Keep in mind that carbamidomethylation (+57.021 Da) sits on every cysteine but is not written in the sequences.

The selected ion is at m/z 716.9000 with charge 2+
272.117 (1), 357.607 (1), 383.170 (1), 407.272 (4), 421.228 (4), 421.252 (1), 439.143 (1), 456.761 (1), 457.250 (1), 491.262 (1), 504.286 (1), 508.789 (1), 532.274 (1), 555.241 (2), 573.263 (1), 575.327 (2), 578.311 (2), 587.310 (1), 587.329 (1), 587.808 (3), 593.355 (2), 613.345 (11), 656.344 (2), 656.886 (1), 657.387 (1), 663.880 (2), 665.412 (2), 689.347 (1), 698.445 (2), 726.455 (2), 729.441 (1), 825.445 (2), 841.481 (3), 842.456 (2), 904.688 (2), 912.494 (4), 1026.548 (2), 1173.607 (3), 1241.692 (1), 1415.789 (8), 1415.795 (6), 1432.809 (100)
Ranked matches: {"RAIASNIDANFLK": "65%"}
Interpreted peaks: 613.345 b6 | 421.228 b8 2+ | 407.272 y3 | 912.494 b9 | 1173.607 b11 | 1026.548 b10 | 575.327 y5-NH3 | 578.311 b11-H2O 2+ | 504.286 y4-NH3 | 587.310 b11 2+

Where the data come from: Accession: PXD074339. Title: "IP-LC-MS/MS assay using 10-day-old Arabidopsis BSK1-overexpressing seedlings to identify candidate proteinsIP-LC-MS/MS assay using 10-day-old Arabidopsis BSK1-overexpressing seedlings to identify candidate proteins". Sample origin: Arabidopsis thaliana. Conditions of this sample: material: seedlings; time: 10 days; extract: anti-GFP immunoprecipitation. The protease used was trypsin. These are CID spectra acquired on timsTOF Pro.